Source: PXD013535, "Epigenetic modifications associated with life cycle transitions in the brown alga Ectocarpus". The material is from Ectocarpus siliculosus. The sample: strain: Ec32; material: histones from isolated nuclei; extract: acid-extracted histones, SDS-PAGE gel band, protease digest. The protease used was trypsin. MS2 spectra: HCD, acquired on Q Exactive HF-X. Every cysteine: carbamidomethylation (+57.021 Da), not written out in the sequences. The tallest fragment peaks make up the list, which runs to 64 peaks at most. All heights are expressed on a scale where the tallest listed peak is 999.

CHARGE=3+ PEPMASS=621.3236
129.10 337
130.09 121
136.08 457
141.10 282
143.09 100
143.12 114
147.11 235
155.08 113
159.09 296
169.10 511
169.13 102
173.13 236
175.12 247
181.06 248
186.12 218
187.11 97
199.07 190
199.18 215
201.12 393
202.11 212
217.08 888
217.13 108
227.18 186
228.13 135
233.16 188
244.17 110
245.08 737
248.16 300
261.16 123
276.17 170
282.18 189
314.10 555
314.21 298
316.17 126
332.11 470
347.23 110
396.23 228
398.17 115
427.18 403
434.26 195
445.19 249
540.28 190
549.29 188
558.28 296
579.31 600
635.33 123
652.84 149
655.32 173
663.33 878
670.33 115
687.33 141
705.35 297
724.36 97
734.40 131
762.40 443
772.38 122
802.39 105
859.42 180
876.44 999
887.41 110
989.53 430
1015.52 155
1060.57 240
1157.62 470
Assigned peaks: 129.10 [y1-18], 130.09 [y1-17], 141.10 [PA-28 internal], 147.11 [y1], 169.10 [PA internal], 173.13 [SL-28 internal], 187.11 [SV internal], 199.18 [LL-28 internal], 201.12 [SL internal], 217.08 [a2], 227.18 [LL internal], 228.13 [IN internal], 233.16 [LF-28 internal], 245.08 [b2], 248.16 [y2], 261.16 [LF internal], 282.18 [PAI internal], 314.10 [b3-18], 314.21 [SLL internal], 316.17 [FPA internal], 332.11 [b3], 347.23 [y3], 396.23 [PAIN internal], 427.18 [b4-18], 434.26 [y4], 445.19 [b4], 549.29 [y5], 558.28 [b5], 579.31 [y11^2], 652.84 [y12^2], 663.33 [y6], 687.33 [b6-18], 705.35 [b6], 762.40 [y7], 859.42 [y8-17], 876.44 [y8], 989.53 [y9], 1060.57 [y10], 1157.62 [y11]
Best match: DESLLFPAINVNDSVTK - 99%
Molecular formula: C82H132N20O29
Error: +1.1 ppm
Intensity explained: 76%
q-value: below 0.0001